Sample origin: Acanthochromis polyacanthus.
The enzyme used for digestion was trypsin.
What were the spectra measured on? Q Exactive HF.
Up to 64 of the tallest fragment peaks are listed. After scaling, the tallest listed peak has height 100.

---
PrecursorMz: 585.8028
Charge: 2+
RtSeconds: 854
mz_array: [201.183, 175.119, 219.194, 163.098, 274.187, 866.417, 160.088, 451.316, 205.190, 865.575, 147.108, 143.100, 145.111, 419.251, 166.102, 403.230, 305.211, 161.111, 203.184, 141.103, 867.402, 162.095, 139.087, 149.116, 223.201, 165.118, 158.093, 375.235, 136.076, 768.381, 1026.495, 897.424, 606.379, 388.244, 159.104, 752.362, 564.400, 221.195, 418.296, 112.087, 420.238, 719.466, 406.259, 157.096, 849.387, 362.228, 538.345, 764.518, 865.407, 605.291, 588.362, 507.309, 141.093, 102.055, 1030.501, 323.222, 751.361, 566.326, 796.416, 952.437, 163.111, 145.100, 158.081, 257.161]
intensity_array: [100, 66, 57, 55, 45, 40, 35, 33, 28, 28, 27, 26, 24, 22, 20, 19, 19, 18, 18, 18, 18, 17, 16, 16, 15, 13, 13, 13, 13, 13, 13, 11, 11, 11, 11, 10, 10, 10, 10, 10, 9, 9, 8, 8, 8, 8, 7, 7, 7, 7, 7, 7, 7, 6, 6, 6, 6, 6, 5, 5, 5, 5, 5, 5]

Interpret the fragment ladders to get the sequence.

In neutral form, the 2+ precursor at m/z 585.8028 has a mass of 1169.591 Da.

y series (read from the C-terminus; start 19.018, water plus a proton):
y1 175.119: +156.101 = R
y2 274.187: +99.068 = V
y3 403.230: +129.043 = E
y5 605.291: +202.061 = possibly A + M, or C + V, or D + S (order not shown)
y6 752.362: +147.071 = F
From the last y ion to the intact peptide (MH+): 418.24 = N with the terminal +304.21

b-ion ladder, read starting at the N-terminus, from a single proton (1.007):
b1 419.251: +418.244 = N with the terminal +304.21
b2 566.326: +147.075 = F
b4 768.381: +202.055 = possibly D + S (order not shown)
b5 897.424: +129.043 = E
Step from the last b ion to MH+ less water: 255.16 = possibly R + V (order not shown)

The steps fix (itraq8)-NF(202.055 Da)EVR, where a mass stands for residues that they leave open.

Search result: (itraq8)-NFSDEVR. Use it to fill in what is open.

202.055 Da is SD, whose residues add up to 202.059.
Total: 1169.598 Da calculated, 1169.591 Da from the precursor.

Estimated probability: 0.99
Matched peaks:
ion	m/z
y1	175.119
y2	274.187
b1	419.251
y3	403.230
tag ion	305.211
y1-NH3	158.093
b4	768.381
b5	897.424
y6	752.362
R-NH3 immonium	112.087
y5	605.291
E immonium	102.055
b4-NH3	751.361
b2	566.326
y2-NH3	257.161